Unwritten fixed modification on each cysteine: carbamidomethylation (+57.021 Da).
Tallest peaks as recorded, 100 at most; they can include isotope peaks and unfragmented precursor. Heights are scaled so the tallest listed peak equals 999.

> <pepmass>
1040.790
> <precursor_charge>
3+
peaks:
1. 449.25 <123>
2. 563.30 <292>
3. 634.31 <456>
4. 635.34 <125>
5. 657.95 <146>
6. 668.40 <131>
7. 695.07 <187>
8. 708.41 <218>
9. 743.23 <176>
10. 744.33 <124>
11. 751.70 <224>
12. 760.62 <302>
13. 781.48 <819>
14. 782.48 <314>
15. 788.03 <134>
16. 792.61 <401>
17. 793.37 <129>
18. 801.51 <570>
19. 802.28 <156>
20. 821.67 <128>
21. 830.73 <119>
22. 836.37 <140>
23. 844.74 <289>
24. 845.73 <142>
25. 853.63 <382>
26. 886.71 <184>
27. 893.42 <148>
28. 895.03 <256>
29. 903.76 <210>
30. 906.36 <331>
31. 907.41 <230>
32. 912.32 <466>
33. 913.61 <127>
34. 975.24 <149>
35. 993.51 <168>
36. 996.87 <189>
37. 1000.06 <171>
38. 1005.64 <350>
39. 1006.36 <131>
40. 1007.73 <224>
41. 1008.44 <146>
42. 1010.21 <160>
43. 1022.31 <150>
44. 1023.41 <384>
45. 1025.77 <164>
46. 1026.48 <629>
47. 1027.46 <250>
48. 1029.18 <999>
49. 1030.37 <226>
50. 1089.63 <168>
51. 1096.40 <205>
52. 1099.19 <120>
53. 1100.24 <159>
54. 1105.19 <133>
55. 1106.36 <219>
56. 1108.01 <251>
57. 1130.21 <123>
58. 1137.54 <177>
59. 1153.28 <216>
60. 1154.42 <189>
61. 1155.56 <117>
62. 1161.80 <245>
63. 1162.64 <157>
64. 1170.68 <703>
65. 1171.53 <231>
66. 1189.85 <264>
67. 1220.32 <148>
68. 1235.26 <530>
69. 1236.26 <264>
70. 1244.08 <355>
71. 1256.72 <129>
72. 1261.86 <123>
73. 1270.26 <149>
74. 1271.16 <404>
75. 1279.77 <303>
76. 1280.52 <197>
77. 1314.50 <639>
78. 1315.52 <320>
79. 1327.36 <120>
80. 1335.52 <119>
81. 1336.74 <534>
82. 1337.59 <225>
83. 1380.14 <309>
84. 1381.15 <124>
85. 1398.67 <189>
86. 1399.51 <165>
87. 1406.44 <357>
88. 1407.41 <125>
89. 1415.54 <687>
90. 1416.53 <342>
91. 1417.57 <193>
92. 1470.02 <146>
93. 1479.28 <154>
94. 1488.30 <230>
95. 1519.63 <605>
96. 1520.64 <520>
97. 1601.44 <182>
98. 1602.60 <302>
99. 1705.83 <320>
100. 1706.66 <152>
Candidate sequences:
  DFGHNTAYSLNDALWTCQNMFANSSQK (99%)
PTMs: only the fixed ones
Calculated mass: 3119.3502 Da
Intensity explained: 52%
Bond coverage: 15 of 26
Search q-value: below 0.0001
Neutral mass: 3119.348 Da
Fragment annotation: 781.48 [y7], 1170.68 [b20²⁺], 1415.54 [y12], 1314.50 [y11], 1026.48 [y9], 1519.63 [b14], 801.51 [y13²⁺], 1336.74 [b23²⁺], 1520.64 [b14 iso1], 912.32 [y8], 634.31 [y6], 853.63 [b15²⁺], 1406.44 [b13], 1244.08 [b21²⁺], 1416.53 [y12 iso1], 906.36 [b8], 1315.52 [y11 iso1], 1705.83 [b15], 782.48 [y7 iso1], 1380.14 [b24²⁺], 1279.77 [b22²⁺], 760.62 [b14²⁺], 563.30 [y5], 1189.85 [y20²⁺], 895.03 [b16-H2O²⁺], 1108.01 [y19²⁺], 1027.46 [y9 iso1], 907.41 [b8 iso1], 708.41 [y12²⁺], 743.23 [b7], 993.51 [b9], 1706.66 [b15 iso1], 893.42 [y15²⁺], 657.95 [y11²⁺], 1105.19 [b19²⁺], 668.40 [b12²⁺], 1407.41 [b13 iso1], 635.34 [y6 iso1], 449.25 [y4], 1335.52 [b12]

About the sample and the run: The biological source of the sample is Magallana gigas. Enzyme used for proteolysis: trypsin. Fragments were measured at unit resolution, so match them within 0.5 m/z.